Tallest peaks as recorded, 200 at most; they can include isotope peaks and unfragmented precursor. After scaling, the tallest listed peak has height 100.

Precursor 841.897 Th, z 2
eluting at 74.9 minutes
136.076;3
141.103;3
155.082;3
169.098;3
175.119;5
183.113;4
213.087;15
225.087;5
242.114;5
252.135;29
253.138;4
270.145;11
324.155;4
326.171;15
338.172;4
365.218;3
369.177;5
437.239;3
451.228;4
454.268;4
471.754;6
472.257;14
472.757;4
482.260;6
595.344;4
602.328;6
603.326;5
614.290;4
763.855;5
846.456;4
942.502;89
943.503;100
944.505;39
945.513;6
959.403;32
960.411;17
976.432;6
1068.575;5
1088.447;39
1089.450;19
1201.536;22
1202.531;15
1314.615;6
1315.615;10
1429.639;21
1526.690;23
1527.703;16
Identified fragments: 175.119 = y1 +R; 451.228 = y3 +EF; 614.290 = y4 +Y; 959.403 = y7 +GC[Carbamidomethyl]Q; 1088.447 = y8 +E; 1201.536 = y9 +L; 1314.615 = y10 +L; 1429.639 = y11 +D; 1526.690 = y12 +P; 763.855 = y12^2; 369.177 = b3 +[Carbamidomethyl]-VPD; 482.260 = b4 +L; 595.344 = b5 +L; 454.268 = a4; 326.171 = int PDL; 136.076 = immonium Y; 960.411 = y7 13C; 1089.450 = y8 13C; 1202.531 = y9 13C; 1315.615 = y10 13C; 1527.703 = y12 13C
Best match: [Carbamidomethyl]-VPDLLEGC[Carbamidomethyl]QYEFR
How sure: 85%
Modifications: carbamidomethylation on the N-terminus and carbamidomethylation on C8
Chemical formula: C74H111N19O24S
Calculated monoisotopic mass: 1681.7770 Da
Explained intensity: 42%
Neutral mass: 1681.779 Da

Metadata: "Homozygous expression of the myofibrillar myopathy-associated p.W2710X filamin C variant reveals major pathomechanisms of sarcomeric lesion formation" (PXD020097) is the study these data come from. The sample analysed here came from Mus musculus. Sample conditions: material: soleus muscle fiber sarcoplasm, laser-microdissected; extract: tryptic digest. Proteins were proteolysed with trypsin. Measurements were performed with Q Exactive as the instrument.